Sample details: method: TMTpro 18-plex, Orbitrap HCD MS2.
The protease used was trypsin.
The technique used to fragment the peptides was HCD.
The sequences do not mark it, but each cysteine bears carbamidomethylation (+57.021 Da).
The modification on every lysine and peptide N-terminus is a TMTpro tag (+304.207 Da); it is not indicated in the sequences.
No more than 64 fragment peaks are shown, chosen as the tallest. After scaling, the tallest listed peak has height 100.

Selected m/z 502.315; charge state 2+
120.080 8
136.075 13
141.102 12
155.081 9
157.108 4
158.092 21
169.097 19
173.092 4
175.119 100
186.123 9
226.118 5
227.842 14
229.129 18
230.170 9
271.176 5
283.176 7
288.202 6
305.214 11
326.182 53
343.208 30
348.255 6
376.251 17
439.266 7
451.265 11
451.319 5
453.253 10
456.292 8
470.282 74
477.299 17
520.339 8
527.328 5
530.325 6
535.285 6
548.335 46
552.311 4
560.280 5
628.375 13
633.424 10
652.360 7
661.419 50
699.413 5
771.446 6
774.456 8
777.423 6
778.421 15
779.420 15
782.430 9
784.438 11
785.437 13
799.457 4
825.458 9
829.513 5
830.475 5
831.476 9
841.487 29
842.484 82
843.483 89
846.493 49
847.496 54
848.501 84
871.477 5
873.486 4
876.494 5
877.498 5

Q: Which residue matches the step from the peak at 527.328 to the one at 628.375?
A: Difference 101.047, in line with threonine (T) (residue mass 101.048).

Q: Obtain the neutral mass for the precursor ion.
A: (m/z − 1.00728) × 2 = 1002.615 Da.

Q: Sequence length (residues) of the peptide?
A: It has 7 residues.

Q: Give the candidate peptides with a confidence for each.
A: ATALPAR (confidence 99%)

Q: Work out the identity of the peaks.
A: 175.119 y1, 326.182 y3-NH3, 661.419 b4, 548.335 b3, 343.208 y3, 158.092 y1-NH3, 229.129 y2-NH3, 376.251 b1, 477.299 b2, 628.375 y6, 305.214 tag ion, 633.424 a4, 456.292 y4, 520.339 a3, 439.266 y4-NH3, 348.255 a1, 530.325 b3-H2O, 829.513 b6, 527.328 y5, 157.108 y1-H2O

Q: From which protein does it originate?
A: Pre-mRNA-splicing factor SYF1 (XAB2, Q9HCS7), residues 459 to 465.

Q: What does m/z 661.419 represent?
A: The identity of the m/z 661.419 peak is b4: the first 4 residues (ATAL), charge 1+.